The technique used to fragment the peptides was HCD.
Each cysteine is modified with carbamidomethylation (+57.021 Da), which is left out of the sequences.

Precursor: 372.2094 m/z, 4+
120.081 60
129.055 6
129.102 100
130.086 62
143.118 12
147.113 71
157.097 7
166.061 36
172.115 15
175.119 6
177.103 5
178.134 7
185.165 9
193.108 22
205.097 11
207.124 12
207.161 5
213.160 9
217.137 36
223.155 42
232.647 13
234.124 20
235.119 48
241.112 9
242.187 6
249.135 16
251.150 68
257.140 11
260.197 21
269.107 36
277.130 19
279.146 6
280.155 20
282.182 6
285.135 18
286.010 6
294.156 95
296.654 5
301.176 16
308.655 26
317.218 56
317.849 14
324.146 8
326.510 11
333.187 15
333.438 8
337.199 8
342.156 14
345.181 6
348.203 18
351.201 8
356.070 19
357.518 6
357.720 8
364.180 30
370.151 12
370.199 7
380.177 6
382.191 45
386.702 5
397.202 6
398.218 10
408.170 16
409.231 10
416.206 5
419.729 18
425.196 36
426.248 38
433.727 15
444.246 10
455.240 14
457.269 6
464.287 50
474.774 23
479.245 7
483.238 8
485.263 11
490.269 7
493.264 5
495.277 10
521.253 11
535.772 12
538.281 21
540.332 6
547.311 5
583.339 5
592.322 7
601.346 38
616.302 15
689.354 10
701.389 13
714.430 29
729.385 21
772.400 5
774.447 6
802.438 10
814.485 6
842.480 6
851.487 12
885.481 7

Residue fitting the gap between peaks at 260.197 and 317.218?
Delta = 57.021; match: glycine (G) (residue mass 57.021).

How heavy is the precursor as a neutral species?
1484.808 Da, the result of (m/z minus 1.00728) times 4.

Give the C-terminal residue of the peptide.
K (lysine).

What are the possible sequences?
[Carbamyl]-LHMLPHLHFGLK
Match probability: 99%
Alternative assignments: -

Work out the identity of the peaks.
120.081 is F immonium, 129.102 is a1, 130.086 is y1-NH3, 147.113 is y1, 157.097 is b1, 177.103 is internal FG-CO, 205.097 is internal FG, 207.124 is internal PH-CO, 223.155 is internal HL-CO, 232.647 is y4^2, 235.119 is internal PH, 241.112 is internal HM-CO, 242.187 is y2-H2O, 251.150 is internal HL, 257.140 is internal HF-CO, 260.197 is y2, 269.107 is internal HM, 285.135 is internal HF, 294.156 is b2, 301.176 is y5^2, 317.218 is y3, 333.187 is y11^4, 333.438 is y11^4+i, 342.156 is internal HFG, 348.203 is internal LPH, 357.720 is y6^2, 382.191 is internal HML, 386.702 is b6^2, 397.202 is a3, 398.218 is internal LHF, 425.196 is b3, 426.248 is y7^2, 455.240 is internal LHFG, 464.287 is y4, 474.774 is y8^2, 479.245 is internal HMLP, 485.263 is internal PHLH, 538.281 is b4, 601.346 is y5, 689.354 is internal PHLHFG, 714.430 is y6, 772.400 is b6, 851.487 is y7, 885.481 is b7